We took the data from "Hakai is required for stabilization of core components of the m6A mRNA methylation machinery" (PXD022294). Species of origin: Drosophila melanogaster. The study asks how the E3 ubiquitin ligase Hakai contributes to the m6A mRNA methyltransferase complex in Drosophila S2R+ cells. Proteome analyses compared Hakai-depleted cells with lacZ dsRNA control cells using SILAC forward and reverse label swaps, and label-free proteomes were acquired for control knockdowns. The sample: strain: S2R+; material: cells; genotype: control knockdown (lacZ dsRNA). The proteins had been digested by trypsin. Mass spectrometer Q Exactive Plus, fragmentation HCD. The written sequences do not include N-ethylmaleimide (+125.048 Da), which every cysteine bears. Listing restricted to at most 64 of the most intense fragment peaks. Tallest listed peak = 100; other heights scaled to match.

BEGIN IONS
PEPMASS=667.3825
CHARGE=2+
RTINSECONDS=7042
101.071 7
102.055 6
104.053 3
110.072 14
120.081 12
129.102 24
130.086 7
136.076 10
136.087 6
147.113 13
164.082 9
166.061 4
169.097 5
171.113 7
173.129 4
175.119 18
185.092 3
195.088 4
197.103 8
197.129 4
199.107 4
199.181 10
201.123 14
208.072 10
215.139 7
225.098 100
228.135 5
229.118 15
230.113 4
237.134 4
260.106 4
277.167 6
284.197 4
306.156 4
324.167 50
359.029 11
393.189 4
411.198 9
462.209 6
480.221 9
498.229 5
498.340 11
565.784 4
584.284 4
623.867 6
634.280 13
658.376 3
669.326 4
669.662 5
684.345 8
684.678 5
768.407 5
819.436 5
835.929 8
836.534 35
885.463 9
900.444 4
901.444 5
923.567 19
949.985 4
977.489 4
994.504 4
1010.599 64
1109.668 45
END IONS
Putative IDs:
1. SHVSSPQLPLLR | 0.99
Mods: none
Molecular formula: C59H100N18O17
Monoisotopic mass: 1332.7514 Da
Bonds covered: 7 of 11
Protein: UDP-glucose:glycoprotein glucosyltransferase (Uggt, Q09332)
Protein positions: 92-103
Neutral mass: 1332.750 Da
Residues whose order the peaks leave open: P6-L8, P9-L11
Fragment annotation:
mz,ion
175.119,y1 +R
498.340,y4 +PLL
836.534,y7 +PQL
923.567,y8 +S
1010.599,y9 +S
1109.668,y10 +V
623.867,y11(2+) +H
225.098,b2 +SH
324.167,b3 +V
411.198,b4 +S
498.229,b5 +S
306.156,b3-H2O
393.189,b4-H2O
480.221,b5-H2O
197.103,a2
658.376,parent-H2O(2+)
185.092,int SP
237.134,int HV
101.071,imm(Q)
110.072,imm(H)